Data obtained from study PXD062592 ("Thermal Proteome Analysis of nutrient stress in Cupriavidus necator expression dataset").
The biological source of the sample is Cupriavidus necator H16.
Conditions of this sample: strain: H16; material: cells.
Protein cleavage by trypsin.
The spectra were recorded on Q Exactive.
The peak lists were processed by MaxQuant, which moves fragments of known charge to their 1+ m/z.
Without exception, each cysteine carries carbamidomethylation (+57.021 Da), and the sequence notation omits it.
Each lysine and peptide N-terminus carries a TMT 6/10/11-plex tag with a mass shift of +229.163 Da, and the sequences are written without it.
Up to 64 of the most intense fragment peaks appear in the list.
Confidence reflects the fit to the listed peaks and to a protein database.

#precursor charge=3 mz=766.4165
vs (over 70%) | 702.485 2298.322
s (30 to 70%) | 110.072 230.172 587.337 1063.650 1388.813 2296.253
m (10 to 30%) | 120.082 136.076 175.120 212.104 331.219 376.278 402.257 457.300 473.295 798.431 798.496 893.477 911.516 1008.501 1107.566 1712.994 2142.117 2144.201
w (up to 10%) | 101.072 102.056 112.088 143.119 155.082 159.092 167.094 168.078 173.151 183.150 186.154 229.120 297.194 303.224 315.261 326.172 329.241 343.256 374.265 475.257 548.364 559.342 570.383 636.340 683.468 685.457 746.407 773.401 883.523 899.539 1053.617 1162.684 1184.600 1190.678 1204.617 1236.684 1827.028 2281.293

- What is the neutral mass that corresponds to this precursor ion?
  2296.228 Da = 3 × (m/z − 1.00728).

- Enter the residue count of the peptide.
  18 residues.

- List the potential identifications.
  1. INIIDTPGHVDFTIEVER	99%

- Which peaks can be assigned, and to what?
  175.120 = y1 | 746.407 = y6 | 893.477 = y7 | 1008.501 = y8 | 1107.566 = y9 | 343.256 = b1 | 457.300 = b2 | 570.383 = b3 | 683.468 = b4 | 798.496 = b5 | 899.539 = b6 | 1053.617 = b8 | 1190.678 = b9 | 315.261 = a1 | 1162.684 = a9 | 102.056 = imm(E) | 110.072 = imm(H) | 112.088 = imm(R-NH3) | 120.082 = imm(F) | 230.172 = whole tag

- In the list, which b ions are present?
  b1, b2, b3, b4, b5, b6, b8 and b9.